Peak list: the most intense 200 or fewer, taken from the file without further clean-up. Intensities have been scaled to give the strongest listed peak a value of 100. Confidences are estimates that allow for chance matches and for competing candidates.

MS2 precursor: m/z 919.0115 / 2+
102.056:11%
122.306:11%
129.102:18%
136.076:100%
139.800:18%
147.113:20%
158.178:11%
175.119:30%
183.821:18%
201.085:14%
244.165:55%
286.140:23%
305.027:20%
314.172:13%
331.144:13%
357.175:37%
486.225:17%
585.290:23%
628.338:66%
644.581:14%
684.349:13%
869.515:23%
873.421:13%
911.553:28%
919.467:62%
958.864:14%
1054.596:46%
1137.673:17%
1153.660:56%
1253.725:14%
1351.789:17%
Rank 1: GDLAEVVVNALKPIQDR - almost certain
Modifications: none | Molecular formula: C80H137N23O26 | Precursor mass error: -1.1 ppm | Explained intensity: 45% | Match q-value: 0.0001 | Protein: Tryptophan--tRNA ligase (trpS, P21656) | Species: Bacillus subtilis | Precursor neutral mass: 1836.008 Da | Residues the ladder does not order: G1-L3, N9-A10, L11-K12, P13-D16
Assigned peaks: 628.338: y5, 1153.660: y10, 1054.596: y9, 357.175: b4, 175.119: y1, 286.140: b3, 585.290: b6, 869.515: y7, 486.225: b5, 1351.789: y12, 201.085: AE internal, 684.349: b7, 102.056: E immonium

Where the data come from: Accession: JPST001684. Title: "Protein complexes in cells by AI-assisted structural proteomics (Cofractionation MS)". The sample is from Bacillus subtilis subsp. subtilis str. 168. Cleaved with trypsin. The instrument was Q Exactive.